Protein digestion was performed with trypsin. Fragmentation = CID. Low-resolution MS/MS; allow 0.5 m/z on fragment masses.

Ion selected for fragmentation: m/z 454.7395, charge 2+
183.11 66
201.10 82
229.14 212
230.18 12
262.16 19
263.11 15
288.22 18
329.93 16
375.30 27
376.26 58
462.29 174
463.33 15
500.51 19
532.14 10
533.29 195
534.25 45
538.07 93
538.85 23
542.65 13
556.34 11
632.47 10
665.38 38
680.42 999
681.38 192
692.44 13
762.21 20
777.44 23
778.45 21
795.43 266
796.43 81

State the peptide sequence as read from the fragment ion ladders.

Precursor m/z 454.7395, charge 2+, neutral mass 907.464 Da.

Start at 19.018 (water plus a proton) and follow the y series from the C-terminus:
y2 262.16: +243.14 = a gap that fits D + K/Q, or E + N, or G + W, or R + S (order open)
y3 375.30: +113.14 = L/I
y4 462.29: +86.99 = S
y5 533.29: +71.00 = A
y6 680.42: +147.13 = F
y7 795.43: +115.01 = D
Going from the last y ion to the whole peptide (MH+): 113.04 = L/I

Here is the b series, read from the N-terminus and starting from a proton (1.007):
b2 229.14: +228.13 = a gap that fits D + L/I, or E + V, or M + P, or N + N (order open)
b3 376.26: +147.12 = F
b5 534.25: +157.99 = a gap that fits A + S, or G + T (order open)
Gap from the last b ion to MH+ - H2O: 356.21 = a stretch that the mass alone does not identify

Together the steps give LDFASL<243.14>, with each open stretch written as its mass. Each L may be isoleucine.

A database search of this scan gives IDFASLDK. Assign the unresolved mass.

243.14: DK, 243.122 by calculation
Peptide mass: 907.465 Da (calculated).

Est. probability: 0.99
Explained peaks: 201.10 (a_2), 229.14 (b_2), 262.16 (y_2), 375.30 (y_3), 376.26 (b_3), 462.29 (y_4), 463.33 (y_4 isotope), 533.29 (y_5), 534.25 (b_5), 680.42 (y_6), 681.38 (y_6 isotope), 777.44 (y_7-18), 795.43 (y_7), 796.43 (y_7 isotope)